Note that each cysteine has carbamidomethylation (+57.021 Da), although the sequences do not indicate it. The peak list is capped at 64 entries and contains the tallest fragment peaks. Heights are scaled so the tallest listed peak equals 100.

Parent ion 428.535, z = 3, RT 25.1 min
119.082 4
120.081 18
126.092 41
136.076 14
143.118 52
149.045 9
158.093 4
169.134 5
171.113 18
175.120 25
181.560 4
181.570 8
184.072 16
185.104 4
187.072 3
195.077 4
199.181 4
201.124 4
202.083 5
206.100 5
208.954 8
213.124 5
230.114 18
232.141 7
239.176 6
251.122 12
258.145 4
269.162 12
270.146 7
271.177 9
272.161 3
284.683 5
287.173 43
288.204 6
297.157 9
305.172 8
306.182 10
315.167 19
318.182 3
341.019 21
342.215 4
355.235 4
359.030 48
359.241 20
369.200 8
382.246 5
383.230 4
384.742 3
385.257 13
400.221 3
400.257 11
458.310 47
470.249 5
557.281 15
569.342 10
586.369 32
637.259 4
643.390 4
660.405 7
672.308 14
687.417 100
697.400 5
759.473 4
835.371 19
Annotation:
175.120  y1 +R
232.141  y2 +G
369.200  y3 +H
185.104  y3^2
470.249  y4 +T
557.281  y5 +S
672.308  y6 +D
835.371  y7 +Y
158.093  y1-NH3
251.122  a2
120.081  F immonium
126.092  K(ac)-NH3 immonium
136.076  Y immonium
143.118  K(ac) immonium
Best match: MFK[Acetyl]YDSTHGR (highly likely)
Observed mass: 1282.583 Da
Cleavage: one end was not made by the enzyme

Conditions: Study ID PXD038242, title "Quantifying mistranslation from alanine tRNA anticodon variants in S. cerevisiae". organism=Saccharomyces cerevisiae. Conditions of this sample: material: cells; medium: medium lacking leucine and uracil. Digest: trypsin. Measured on Orbitrap Eclipse (HCD).